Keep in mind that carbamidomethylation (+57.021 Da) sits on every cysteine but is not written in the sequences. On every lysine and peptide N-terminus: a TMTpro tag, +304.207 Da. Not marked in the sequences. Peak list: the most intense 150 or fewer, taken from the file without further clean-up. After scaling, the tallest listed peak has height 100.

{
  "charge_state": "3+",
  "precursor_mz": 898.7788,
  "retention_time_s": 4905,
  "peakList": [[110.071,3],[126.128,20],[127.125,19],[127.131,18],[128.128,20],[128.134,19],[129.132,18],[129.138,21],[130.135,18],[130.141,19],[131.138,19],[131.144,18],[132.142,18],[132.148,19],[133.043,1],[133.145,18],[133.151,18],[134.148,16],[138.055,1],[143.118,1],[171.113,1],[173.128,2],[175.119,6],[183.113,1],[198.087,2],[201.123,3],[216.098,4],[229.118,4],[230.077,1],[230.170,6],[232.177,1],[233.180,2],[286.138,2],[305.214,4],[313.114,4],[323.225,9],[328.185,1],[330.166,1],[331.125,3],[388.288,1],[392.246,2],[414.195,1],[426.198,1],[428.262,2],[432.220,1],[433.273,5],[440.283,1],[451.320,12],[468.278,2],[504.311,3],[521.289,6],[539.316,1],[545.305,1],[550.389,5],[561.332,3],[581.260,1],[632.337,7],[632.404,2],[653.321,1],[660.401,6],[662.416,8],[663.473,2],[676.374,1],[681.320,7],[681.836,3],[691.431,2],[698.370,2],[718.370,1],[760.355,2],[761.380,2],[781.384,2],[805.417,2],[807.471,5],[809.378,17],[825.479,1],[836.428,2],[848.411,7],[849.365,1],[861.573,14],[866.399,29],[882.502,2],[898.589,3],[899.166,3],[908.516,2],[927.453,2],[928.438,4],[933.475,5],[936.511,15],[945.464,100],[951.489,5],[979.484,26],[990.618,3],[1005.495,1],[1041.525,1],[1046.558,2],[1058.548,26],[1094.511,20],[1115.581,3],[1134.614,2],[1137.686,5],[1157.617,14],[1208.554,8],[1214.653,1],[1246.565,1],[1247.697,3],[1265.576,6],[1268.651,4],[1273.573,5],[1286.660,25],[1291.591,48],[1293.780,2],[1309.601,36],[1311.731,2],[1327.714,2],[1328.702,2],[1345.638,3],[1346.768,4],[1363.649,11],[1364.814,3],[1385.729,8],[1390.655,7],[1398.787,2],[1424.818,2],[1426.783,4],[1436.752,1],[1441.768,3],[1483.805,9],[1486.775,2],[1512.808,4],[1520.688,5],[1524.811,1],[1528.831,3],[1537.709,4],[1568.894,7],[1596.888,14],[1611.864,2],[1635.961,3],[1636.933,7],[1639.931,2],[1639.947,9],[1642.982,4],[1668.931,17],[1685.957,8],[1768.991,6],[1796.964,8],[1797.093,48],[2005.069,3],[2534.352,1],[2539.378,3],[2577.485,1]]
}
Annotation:
175.119	y1+ +R
432.220	y3+ +QE
545.305	y4+ +L
632.337	y5+ +S
761.380	y6+ +E
848.411	y7+ +S
945.464	y8+ +P
1058.548	y9+ +L
1157.617	y10+ +V
1286.660	y11+ +E
1385.729	y12+ +V
1486.775	y13+ +T
392.246	b1+ +S
521.289	b2+ +E
681.320	b3+ +C
809.378	b4+ +Q
866.399	b5+ +G
979.484	b6+ +L
1094.511	b7+ +D
1208.554	b8+ +N
1309.601	b9+ +T
1537.709	b11+ +VE
927.453	y8-H2O+
928.438	y8-NH3+
1041.525	y9-NH3+
1268.651	y11-H2O+
1291.591	b9-H2O+
1390.655	b10-H2O+
1520.688	b11-NH3+
653.321	a3+
781.384	a4+
951.489	a6+
143.118	GL-CO internal
171.113	GL internal
173.128	TV-CO internal
183.113	TV-H2O internal
198.087	NT-H2O internal
201.123	TV internal
216.098	NT internal
229.118	LD internal
230.077	DN internal
286.138	GLD internal
313.114	DNT-H2O internal
328.185	VEV internal
330.166	TVE internal
331.125	DNT internal
133.043	imm. C(cam)
305.214	whole tag
126.128	reporter
127.125	reporter
127.131	reporter
128.128	reporter
128.134	reporter
129.132	reporter
129.138	reporter
130.135	reporter
130.141	reporter
131.138	reporter
131.144	reporter
132.142	reporter
132.148	reporter
133.145	reporter
133.151	reporter
134.148	reporter
Ranking:
1. SECQGLDNTVEVLPSESLQER (99%)
PTMs: only the fixed ones | Formula: C105[13C]7H185N29[15N]2O43S | Theoretical neutral mass: 2693.3139 Da | Cleavages seen: 19 of 20 | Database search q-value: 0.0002 | Protein's organism: Rattus norvegicus | Residues whose order the peaks leave open: Q19-E20
Probably mixed in: QAGVFEPTIVK [z=2] - y1+ 451.320, b2+ 504.311, y2+ 550.389, b3+ 561.332, b4+ 660.401, y3+ 663.473, b5+ 807.471, y5+ 861.573, b6+ 936.511, y6+ 990.618, b8+ 1134.614, y7+ 1137.686, b9+ 1247.697, y9+ 1293.780, b10+ 1346.768, y10+ 1364.814

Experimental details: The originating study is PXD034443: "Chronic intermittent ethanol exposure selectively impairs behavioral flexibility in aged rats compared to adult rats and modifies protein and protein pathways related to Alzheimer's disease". Sample organism: Rattus norvegicus. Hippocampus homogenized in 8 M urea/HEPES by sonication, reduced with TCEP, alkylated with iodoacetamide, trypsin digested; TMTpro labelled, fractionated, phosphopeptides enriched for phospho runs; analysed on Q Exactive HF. Conditions of this sample: material: hippocampus; time: young adult (8 weeks old at start); tmt mix: ethanol gavage and water gavage rats; fraction: 7. Digestion enzyme: trypsin. Instrument | Q Exactive HF.